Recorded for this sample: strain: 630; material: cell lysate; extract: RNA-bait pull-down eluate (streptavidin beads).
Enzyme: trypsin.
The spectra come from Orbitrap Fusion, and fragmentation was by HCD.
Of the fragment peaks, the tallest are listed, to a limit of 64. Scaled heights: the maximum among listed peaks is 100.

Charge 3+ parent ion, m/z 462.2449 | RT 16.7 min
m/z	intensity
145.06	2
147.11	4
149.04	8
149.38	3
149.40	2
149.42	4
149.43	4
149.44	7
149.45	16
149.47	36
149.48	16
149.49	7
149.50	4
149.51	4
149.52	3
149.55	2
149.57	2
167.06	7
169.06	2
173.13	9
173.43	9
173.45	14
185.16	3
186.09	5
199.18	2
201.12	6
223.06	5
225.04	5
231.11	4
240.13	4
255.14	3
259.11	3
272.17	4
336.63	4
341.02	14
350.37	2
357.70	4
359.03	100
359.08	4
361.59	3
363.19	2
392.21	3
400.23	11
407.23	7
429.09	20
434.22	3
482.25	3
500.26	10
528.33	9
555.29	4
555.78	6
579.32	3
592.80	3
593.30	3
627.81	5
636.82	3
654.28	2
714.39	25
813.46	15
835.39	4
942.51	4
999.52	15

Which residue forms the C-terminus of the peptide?
That is arginine (R).

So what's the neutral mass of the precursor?
In daltons, 1383.713, from (m/z − 1.00728) × 3.

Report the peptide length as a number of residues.
14 residues.

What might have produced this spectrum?
LSGQGEVGEKGAPR
P(correct): 99%

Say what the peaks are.
173.13 a(2); 201.12 b(2); 240.13 b(3)-H2O; 255.14 y(2)-NH3; 272.17 y(2); 357.70 y(7)²⁺; 400.23 y(4); 407.23 y(8)²⁺; 500.26 y(10)²⁺; 528.33 y(5); 555.29 y(11)-H2O²⁺; 555.78 y(11)-NH3²⁺; 592.80 y(12)²⁺; 593.30 y(12)²⁺ iso1; 627.81 y(13)-NH3²⁺; 714.39 y(7); 813.46 y(8); 942.51 y(9); 999.52 y(10)